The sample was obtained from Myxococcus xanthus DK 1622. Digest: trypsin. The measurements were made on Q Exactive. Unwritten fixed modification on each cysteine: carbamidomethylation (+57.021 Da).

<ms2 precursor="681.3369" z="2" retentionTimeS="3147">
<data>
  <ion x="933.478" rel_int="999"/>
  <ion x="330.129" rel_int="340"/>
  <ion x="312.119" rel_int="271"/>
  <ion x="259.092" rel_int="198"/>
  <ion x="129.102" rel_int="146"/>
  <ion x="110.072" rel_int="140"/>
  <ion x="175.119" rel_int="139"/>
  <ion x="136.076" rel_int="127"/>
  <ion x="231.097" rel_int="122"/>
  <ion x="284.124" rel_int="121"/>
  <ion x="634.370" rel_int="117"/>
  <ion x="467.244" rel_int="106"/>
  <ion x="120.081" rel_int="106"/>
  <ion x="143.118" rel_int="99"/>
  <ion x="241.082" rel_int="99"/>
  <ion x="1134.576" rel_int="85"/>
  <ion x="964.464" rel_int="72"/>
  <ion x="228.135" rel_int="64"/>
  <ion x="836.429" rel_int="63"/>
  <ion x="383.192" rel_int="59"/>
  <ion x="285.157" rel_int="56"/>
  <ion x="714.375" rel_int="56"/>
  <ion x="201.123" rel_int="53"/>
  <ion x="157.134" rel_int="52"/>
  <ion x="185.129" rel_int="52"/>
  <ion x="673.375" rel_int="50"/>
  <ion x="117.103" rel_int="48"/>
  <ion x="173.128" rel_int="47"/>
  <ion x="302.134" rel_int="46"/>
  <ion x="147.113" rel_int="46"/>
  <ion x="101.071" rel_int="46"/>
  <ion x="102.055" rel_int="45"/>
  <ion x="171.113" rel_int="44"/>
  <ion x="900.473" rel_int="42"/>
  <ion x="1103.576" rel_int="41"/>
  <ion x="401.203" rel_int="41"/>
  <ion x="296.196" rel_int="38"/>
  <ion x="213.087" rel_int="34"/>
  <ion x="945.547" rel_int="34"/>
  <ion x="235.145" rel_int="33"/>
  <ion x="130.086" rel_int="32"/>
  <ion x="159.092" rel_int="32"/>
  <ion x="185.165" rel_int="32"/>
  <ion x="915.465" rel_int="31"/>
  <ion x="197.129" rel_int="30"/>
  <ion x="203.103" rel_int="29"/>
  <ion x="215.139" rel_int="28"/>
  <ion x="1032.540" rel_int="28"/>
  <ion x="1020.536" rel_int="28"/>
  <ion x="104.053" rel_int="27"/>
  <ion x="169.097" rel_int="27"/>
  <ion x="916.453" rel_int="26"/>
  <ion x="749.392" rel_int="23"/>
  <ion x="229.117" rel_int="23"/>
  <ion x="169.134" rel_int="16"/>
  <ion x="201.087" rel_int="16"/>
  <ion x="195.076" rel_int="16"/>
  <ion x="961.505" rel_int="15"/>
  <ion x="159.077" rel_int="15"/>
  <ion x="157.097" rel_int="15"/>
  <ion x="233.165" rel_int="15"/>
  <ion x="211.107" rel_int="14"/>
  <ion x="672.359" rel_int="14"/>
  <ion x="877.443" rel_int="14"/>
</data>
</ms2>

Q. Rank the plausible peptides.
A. EEAVPSDAQLFR
ID confidence: 99%

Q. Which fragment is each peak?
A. 175.119 y(1), 634.370 y(5), 749.392 y(6), 836.429 y(7), 933.478 y(8), 467.244 y(8)++, 1032.540 y(9), 1103.576 y(10), 259.092 b(2), 330.129 b(3), 915.465 y(8)-H2O, 916.453 y(8)-NH3, 241.082 b(2)-H2O, 312.119 b(3)-H2O, 102.055 a(1), 231.097 a(2), 302.134 a(3), 143.118 AV-CO internal, 169.134 VP-CO internal, 171.113 AV internal, 197.129 VP internal, 201.087 EA internal, 101.071 imm Q, 120.081 imm F

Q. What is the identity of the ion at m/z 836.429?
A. m/z 836.429 is identified as y(7), representing the last 7 residues (SDAQLFR), charge 1+.

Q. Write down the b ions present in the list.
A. b2 and b3.